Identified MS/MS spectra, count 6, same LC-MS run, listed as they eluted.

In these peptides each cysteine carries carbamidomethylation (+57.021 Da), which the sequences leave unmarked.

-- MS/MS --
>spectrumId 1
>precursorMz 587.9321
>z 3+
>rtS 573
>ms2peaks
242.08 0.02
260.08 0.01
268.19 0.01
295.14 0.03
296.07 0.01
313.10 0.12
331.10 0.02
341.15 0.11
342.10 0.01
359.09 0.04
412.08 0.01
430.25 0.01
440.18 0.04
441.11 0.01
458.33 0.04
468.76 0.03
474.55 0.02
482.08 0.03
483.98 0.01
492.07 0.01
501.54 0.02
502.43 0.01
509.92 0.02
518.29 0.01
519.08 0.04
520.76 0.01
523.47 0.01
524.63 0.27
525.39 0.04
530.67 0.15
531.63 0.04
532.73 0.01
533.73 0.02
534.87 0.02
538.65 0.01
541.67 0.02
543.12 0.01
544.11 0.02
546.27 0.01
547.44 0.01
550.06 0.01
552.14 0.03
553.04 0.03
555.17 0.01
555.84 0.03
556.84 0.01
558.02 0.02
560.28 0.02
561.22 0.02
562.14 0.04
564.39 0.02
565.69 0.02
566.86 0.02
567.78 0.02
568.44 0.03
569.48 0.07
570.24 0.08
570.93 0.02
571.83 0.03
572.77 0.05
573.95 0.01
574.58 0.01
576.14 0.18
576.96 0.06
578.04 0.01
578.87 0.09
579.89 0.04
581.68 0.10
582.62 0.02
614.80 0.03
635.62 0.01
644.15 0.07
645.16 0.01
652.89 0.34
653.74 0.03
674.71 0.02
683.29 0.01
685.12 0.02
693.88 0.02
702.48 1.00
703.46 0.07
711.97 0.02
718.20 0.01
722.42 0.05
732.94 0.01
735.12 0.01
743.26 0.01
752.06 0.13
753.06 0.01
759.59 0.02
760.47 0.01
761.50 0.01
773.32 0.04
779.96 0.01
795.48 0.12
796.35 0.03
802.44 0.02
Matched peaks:
mz,ion
652.89,y11^2
702.48,y12^2 +V
752.06,y13^2 +V
795.48,y14^2 +S
530.67,y14^3
359.09,b4
458.33,b5 +V
242.08,b3-H2O
341.15,b4-H2O
440.18,b5-H2O
441.11,b5-H2O 13C
Sequence: GDSVVQNNNTSQM(ox)SHK (confident)

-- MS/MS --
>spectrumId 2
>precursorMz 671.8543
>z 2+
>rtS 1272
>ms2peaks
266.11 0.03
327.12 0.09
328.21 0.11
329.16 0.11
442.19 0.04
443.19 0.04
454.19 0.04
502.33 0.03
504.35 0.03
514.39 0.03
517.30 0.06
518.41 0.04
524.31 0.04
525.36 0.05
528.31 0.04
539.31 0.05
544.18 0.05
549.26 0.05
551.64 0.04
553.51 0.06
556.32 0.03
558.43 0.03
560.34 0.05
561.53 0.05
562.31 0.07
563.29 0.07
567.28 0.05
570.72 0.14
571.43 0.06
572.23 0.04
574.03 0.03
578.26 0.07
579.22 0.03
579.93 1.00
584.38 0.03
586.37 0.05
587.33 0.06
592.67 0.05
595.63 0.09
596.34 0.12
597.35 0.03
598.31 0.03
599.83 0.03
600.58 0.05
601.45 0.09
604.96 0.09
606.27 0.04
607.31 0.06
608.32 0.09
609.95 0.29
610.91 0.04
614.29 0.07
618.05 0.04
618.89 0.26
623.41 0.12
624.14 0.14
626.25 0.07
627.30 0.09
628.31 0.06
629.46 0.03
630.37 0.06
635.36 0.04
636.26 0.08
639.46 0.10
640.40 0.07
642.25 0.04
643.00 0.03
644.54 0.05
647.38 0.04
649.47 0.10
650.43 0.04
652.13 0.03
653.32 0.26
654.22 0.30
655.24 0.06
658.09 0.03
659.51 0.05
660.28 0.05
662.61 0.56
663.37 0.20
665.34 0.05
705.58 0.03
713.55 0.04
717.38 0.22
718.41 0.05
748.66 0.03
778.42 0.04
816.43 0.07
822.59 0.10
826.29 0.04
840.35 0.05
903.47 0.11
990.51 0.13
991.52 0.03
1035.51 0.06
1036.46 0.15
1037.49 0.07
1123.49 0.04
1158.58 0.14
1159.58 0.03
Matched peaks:
mz,ion
517.30,y5
630.37,y6 +L
717.38,y7 +S
816.43,y8 +V
903.47,y9 +S
990.51,y10 +S
1158.58,y12 +PA
579.93,y12^2
623.41,y13^2 +S
626.25,b7
826.29,b9 +SL
608.32,b7-H2O
662.61,prec-H2O^2
718.41,y7 13C
991.52,y10 13C
1159.58,y12 13C
Sequence: PSPASSVSLNQGAK (confident)

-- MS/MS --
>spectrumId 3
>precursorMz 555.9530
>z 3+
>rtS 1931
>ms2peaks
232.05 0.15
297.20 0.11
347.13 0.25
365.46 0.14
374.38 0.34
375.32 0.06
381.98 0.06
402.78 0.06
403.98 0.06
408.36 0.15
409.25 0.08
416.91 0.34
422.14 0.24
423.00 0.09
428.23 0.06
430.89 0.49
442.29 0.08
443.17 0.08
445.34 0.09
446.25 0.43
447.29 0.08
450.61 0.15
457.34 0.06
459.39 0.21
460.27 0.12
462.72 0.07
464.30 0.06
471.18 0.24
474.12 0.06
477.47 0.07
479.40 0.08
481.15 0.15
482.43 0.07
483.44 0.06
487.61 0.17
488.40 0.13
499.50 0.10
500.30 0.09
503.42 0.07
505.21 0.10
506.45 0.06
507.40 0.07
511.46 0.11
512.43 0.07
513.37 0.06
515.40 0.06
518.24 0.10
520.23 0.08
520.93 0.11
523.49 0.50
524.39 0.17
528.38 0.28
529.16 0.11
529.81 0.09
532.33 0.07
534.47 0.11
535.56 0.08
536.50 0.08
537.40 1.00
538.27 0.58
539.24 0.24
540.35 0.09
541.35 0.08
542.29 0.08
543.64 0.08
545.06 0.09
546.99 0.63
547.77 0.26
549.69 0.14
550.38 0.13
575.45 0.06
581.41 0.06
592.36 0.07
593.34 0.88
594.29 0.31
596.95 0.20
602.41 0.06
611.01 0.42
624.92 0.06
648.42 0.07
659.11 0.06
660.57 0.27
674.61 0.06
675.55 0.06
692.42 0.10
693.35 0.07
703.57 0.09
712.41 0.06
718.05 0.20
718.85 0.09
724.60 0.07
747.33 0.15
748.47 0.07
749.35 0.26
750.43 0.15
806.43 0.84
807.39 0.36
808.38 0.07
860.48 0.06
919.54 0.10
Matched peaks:
mz,ion
593.34,y4
692.42,y5 +V
806.43,y6 +N
919.54,y7 +L
515.40,b4
747.33,b6 +MT
374.38,b6^2
860.48,b7 +L
430.89,b7^2
537.40,b9^2 +NV
594.29,y4 13C
748.47,b6 13C
807.39,y6 13C
Sequence: QVMRMTLNVMTWR (confident)

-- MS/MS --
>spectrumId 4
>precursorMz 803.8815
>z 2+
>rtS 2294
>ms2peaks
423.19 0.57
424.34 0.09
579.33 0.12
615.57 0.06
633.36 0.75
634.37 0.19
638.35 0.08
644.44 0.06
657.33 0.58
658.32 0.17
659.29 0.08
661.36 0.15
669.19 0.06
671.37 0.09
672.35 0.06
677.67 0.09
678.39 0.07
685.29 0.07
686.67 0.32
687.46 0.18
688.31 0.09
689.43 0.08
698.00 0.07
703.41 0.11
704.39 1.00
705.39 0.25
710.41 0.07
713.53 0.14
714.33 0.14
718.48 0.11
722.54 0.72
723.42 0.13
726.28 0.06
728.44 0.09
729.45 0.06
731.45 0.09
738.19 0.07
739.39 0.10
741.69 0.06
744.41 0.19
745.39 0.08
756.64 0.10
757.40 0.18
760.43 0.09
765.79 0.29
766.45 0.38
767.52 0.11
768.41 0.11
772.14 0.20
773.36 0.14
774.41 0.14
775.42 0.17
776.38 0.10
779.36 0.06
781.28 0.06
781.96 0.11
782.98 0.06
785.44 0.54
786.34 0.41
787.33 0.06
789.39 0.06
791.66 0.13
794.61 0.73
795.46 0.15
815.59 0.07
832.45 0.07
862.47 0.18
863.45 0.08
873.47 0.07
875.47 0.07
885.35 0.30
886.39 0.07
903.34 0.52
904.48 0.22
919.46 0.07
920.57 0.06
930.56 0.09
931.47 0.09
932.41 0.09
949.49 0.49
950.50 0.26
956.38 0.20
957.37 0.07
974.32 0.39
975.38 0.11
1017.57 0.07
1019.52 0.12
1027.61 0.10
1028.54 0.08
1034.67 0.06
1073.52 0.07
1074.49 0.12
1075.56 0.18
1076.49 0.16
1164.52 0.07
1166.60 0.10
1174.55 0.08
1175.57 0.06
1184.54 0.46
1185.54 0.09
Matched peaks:
mz,ion
423.19,y4
633.36,y6 +PL
704.39,y7 +A
904.48,y9 +TV
1019.52,y10 +D
903.34,b8
974.32,b9 +A
1184.54,b11 +PL
685.29,b6-H2O
885.35,b8-H2O
956.38,b9-H2O
794.61,prec-H2O^2
424.34,y4 13C
634.37,y6 13C
705.39,y7 13C
886.39,b8-H2O 13C
957.37,b9-H2O 13C
975.38,b9 13C
1185.54,b11 13C
Sequence: VDDEEDTVAPLPGHL (fairly confident)

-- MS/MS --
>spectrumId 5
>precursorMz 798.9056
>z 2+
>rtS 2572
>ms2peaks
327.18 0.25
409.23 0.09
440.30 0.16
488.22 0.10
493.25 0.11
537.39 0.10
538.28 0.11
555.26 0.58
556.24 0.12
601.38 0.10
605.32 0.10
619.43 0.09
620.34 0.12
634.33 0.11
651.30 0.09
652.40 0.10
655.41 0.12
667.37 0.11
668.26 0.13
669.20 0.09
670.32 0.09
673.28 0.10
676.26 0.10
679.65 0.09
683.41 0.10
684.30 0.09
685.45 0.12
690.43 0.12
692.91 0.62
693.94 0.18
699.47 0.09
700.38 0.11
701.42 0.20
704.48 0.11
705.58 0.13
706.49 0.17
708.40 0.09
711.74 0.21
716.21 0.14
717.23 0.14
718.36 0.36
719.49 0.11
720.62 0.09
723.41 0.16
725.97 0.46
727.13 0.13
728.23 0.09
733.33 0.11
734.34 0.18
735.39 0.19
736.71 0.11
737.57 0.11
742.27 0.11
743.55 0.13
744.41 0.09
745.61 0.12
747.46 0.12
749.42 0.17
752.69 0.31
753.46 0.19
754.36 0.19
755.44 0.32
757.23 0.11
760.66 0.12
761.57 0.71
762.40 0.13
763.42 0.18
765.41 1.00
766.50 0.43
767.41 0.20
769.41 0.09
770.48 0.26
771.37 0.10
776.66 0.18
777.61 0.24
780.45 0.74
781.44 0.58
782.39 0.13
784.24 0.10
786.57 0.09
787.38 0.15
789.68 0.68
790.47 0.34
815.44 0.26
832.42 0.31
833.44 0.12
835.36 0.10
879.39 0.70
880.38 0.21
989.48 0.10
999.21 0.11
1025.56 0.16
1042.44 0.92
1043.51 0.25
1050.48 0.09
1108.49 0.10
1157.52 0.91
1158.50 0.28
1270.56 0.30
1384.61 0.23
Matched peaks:
mz,ion
668.26,y7
765.41,y8 +P
879.39,y9 +N
1042.44,y10 +Y
1157.52,y11 +D
1270.56,y12 +L
1384.61,y13 +N
692.91,y13^2
749.42,y14^2 +L
327.18,b3 +VLN
440.30,b4 +L
718.36,b6 +DY
832.42,b7 +N
725.97,b13^2
761.57,b14^2 +A
538.28,b5-NH3
700.38,b6-H2O
701.42,b6-NH3
690.43,a6
555.26,y6 or b5
789.68,prec-H2O^2
719.49,b6 13C
766.50,y8 13C
833.44,b7 13C
880.38,y9 13C
1043.51,y10 13C
1158.50,y11 13C
Sequence: VLNLDYNPLGDHVAG (confident)

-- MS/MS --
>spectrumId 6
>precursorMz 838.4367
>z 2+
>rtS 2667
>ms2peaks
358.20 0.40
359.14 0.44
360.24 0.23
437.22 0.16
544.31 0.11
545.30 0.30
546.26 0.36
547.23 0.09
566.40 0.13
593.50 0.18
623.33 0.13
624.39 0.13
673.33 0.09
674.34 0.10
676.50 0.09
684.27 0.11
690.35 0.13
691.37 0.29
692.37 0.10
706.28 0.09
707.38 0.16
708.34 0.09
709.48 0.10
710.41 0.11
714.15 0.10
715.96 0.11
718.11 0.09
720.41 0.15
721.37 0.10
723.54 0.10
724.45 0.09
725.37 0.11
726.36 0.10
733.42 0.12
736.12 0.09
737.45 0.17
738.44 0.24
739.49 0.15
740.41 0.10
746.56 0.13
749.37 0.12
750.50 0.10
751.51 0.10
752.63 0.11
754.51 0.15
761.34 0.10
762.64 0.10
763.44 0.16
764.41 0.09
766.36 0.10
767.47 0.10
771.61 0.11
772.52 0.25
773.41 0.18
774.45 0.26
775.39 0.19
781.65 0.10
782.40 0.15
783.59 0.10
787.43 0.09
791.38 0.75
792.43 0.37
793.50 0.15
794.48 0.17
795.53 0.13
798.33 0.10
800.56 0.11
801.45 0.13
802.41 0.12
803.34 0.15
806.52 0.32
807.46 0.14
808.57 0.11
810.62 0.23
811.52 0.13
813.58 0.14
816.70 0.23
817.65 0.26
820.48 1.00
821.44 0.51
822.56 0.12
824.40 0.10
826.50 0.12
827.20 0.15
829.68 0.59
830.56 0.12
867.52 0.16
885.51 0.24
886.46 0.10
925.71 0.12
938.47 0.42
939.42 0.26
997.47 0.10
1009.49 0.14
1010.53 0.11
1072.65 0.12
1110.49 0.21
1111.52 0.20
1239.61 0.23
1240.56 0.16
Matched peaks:
mz,ion
623.33,y6
791.38,y8 +PA
938.47,y9 +F
1009.49,y10 +A
1110.49,y11 +T
566.40,b5
738.44,b7 +TA
885.51,b8 +F
720.41,b7-H2O
867.52,b8-H2O
710.41,a7
437.22,y4 or b4
1239.61,b12 or y12
829.68,prec-H2O^2
739.49,b7 13C
792.43,y8 13C
886.46,b8 13C
939.42,y9 13C
1010.53,y10 13C
Sequence: LPILETAFPAGEPHPS (confident)

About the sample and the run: Conditions of this sample: run type: standard; material: synthetic tryptic peptide pool. Instrument: Orbitrap Fusion ETD (fragmentation by CID). Fragments were measured at unit resolution, so match them within 0.5 m/z. Origin: chemical peptide synthesis.